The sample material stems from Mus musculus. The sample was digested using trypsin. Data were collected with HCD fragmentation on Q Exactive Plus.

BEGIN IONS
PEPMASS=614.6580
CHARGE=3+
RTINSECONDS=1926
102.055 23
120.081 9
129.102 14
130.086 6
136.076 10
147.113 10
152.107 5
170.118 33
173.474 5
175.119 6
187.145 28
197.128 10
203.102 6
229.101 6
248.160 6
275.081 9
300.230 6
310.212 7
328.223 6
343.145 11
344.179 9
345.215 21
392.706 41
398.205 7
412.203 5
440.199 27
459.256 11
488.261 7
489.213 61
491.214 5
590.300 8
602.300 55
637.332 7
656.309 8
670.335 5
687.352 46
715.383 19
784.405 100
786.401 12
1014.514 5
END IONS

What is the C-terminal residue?
It is lysine (K).

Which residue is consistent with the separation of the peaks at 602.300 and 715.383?
The peaks are 113.083 apart, matching leucine or isoleucine (L/I) with residue mass 113.084.

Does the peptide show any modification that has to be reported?
Yes. Modification(s): carbamidomethylation on C2 and hydroxyisobutyrylation on K3.

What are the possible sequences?
NC(cam)K(hib)ILLTEPPMNPTK
Probability correct: 90%

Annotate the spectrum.
y_7 = 784.405, b_3 = 489.213, b_4 = 602.300, y_6 = 687.352, y_7(2+) = 392.706, int PPMN = 440.199, imm. E = 102.055, y_3 = 345.215, b_5 = 715.383, y_1-H2O = 129.102, int PMN = 343.145, y_4 = 459.256, y_1 = 147.113, b_2 = 275.081, y_6(2+) = 344.179, y_5 = 590.300, y_1-NH3 = 130.086, int K(hib)I = 328.223, int K(hib)I-CO = 300.230, int PM = 229.101, y_2 = 248.160